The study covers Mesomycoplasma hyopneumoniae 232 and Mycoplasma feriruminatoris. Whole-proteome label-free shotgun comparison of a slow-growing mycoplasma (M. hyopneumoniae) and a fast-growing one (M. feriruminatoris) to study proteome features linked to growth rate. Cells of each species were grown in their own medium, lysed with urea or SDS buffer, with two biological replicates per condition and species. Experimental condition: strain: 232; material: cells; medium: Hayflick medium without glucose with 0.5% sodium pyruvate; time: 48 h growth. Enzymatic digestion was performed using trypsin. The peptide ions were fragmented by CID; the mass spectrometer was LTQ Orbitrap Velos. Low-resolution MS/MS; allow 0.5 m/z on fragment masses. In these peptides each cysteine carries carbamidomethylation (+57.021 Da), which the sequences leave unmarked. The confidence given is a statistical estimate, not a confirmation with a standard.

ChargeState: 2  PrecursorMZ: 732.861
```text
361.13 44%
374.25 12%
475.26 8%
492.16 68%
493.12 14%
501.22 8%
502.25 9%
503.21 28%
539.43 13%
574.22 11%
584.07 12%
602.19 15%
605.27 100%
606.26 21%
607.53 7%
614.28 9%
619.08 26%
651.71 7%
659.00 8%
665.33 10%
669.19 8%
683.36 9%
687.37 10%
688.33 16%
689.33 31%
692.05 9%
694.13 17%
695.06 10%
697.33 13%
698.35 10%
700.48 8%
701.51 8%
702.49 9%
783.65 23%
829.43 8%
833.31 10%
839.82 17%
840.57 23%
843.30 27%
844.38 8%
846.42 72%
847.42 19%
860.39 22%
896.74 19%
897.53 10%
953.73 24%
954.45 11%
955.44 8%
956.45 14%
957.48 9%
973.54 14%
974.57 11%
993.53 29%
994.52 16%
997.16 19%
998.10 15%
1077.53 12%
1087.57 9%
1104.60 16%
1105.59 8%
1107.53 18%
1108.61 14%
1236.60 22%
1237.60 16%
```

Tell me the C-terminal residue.
Arginine, i.e. R.

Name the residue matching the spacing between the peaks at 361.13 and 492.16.
The residue matching the gap of 131.03 is methionine (M), residue mass 131.04.

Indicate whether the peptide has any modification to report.
No reportable modification.

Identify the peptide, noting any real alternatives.
1) VEENFQILMGER (99%)

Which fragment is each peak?
605.27 y5, 846.42 y7, 492.16 y4, 361.13 y3, 993.53 y8, 860.39 b7, 1236.60 y10, 606.26 y5 isotope, 847.42 y7 isotope, 1107.53 y9, 994.52 y8 isotope, 1237.60 y10 isotope, 1104.60 b9, 602.19 b5-NH3, 956.45 b8-NH3, 1108.61 y9 isotope, 493.12 y4 isotope, 973.54 b8, 1087.57 b9-NH3, 683.36 y11++, 957.48 b8-NH3 isotope, 1105.59 b9 isotope, 829.43 y7-NH3, 700.48 y6-H2O

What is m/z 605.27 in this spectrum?
The peak at m/z 605.27 is the ion y5, which here means the last 5 residues (LMGER), charge 1+.

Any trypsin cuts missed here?
No, none.

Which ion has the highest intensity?
That's y5 at m/z 605.27, in other words the last 5 residues (LMGER), charge 1+.